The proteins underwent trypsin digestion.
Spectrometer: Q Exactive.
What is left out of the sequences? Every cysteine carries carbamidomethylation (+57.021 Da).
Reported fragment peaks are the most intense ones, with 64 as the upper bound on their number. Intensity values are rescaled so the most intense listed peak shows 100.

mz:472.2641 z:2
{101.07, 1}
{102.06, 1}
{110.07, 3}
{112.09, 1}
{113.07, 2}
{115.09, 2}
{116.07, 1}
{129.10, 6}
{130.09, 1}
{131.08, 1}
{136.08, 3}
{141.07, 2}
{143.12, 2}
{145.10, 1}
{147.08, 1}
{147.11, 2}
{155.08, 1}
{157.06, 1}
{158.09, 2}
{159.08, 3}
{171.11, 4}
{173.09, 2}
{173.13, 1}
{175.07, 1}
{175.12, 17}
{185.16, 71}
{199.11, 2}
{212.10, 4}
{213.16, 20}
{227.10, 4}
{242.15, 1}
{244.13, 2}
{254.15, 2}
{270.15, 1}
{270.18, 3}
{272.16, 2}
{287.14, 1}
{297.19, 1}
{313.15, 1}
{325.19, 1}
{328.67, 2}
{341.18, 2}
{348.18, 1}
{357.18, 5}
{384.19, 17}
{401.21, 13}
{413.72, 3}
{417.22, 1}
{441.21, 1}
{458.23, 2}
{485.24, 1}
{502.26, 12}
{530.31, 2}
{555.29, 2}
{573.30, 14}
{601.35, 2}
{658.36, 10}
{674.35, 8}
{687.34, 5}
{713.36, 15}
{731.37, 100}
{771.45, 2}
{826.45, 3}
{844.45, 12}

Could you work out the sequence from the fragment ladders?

With a charge of 2+, the precursor at m/z 472.2641 amounts to 942.514 Da as a neutral molecule.

Take water plus a proton (19.018) as the start and read the y series from the C-terminus:
y1 175.12: +156.10 = R
y3 401.21: +226.09 = a gap (could be E + P, in either order)
y4 502.26: +101.05 = T
y5 573.30: +71.04 = A
y6 674.35: +101.05 = T
y7 731.37: +57.02 = G
y8 844.45: +113.08 = L/I
From the last y ion to the whole peptide (MH+): 99.07 = V

Stepping through the b ions from the N-terminus, beginning from a proton (1.007):
b2 213.16: +212.15 = a gap (could be L/I + V, in either order)
b3 270.18: +57.02 = G

Reading, N- to C-terminus: VLGTAT<226.09>R (unresolved stretches are given as masses). L = Leu or Ile.

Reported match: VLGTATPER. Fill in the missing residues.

PE weighs 226.095, for the gap of 226.09.
The peptide's calculated mass is 942.513 Da.

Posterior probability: 99%
Peaks accounted for: {"175.12": "y1", "401.21": "y3", "502.26": "y4", "573.30": "y5", "674.35": "y6", "731.37": "y7", "844.45": "y8", "213.16": "b2", "270.18": "b3", "158.09": "y1-NH3", "287.14": "y2-NH3", "384.19": "y3-NH3", "485.24": "y4-NH3", "555.29": "y5-H2O", "328.67": "y6-H2O²⁺", "713.36": "y7-H2O", "357.18": "y7-H2O²⁺", "826.45": "y8-H2O", "413.72": "y8-H2O²⁺", "185.16": "a2", "131.08": "int. GT-CO", "141.07": "int. GT-H2O", "143.12": "int. LG-CO", "145.10": "int. TA-CO", "155.08": "int. TA-H2O", "159.08": "int. GT", "171.11": "int. LG", "173.09": "int. TA", "199.11": "int. TP", "227.10": "int. PE", "254.15": "int. LGT-H2O", "272.16": "int. LGT", "102.06": "Imm-E", "112.09": "Imm-R-NH3"}